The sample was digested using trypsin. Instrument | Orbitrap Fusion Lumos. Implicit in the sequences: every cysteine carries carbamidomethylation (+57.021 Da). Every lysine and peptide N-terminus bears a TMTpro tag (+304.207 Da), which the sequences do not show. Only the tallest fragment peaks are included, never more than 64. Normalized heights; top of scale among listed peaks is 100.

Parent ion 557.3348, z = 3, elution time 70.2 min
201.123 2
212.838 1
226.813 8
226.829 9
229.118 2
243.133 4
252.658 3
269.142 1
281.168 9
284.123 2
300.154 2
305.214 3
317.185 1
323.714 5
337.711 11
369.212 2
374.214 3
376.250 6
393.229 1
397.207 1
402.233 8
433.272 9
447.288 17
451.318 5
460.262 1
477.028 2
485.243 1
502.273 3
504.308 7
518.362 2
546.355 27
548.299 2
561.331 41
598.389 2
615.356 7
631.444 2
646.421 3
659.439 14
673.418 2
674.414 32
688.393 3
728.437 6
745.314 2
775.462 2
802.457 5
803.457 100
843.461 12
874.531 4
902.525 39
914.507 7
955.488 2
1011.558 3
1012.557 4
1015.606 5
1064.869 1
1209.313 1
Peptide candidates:
- AQGLEIM(ox)RK | almost certain, 99%
PTMs: oxidation on M7
Chemical formula: C60[13C]14H130N16[15N]4O20S
Bonds covered: 6 of 8
Peaks accounted for:
451.318  y(1) +K
376.250  b(1) +A
504.308  b(2) +Q
561.331  b(3) +G
674.414  b(4) +L
803.457  b(5) +E
646.421  a(4)
775.462  a(5)
243.133  internal-LE
300.154  internal-GLE
305.214  tag ion